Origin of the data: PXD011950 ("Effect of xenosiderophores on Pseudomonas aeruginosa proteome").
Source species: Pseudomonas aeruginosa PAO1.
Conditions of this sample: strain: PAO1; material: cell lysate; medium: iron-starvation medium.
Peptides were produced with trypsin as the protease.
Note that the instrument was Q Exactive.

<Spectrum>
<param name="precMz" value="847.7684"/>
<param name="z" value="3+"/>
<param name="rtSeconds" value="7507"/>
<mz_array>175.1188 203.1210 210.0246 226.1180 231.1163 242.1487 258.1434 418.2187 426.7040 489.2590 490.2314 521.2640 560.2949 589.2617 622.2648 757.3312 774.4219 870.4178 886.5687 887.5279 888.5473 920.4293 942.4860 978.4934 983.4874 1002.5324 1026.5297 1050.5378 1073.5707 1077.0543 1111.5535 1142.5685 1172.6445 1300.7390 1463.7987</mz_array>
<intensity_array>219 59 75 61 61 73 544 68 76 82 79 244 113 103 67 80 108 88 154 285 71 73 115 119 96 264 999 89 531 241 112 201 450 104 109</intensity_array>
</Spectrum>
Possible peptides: {"SAVMTPAGFTDYKVADITLAAWGR": "99%"}
Mods: none
Formula: C115H177N29O34S
Calculated monoisotopic mass: 2540.2733 Da
Precursor mass error: +3.9 ppm
Explained intensity: 73%
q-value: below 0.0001
From protein: Adenosylhomocysteinase (ahcY, Q9I685)
Protein's organism: Pseudomonas aeruginosa
Observed mass: 2540.283 Da
Stretches of unproven order: S1-V3, P6-A7, G8-D11, D16-I17, T18-L19, W22-G23
Ion assignments: y1 175.1188 | internal VM-CO 203.1210 | internal PAG 226.1180 | internal VM 231.1163 | b3 258.1434 | y3 418.2187 | y4 489.2590 | b5 490.2314 | y5 560.2949 | internal PAGFTD 589.2617 | y7 774.4219 | y17++ 942.4860 | y9 1002.5324 | y19++ 1026.5297 | y10 1073.5707 | y20++ 1077.0543 | y21++ 1142.5685 | y11 1172.6445 | y12 1300.7390 | y13 1463.7987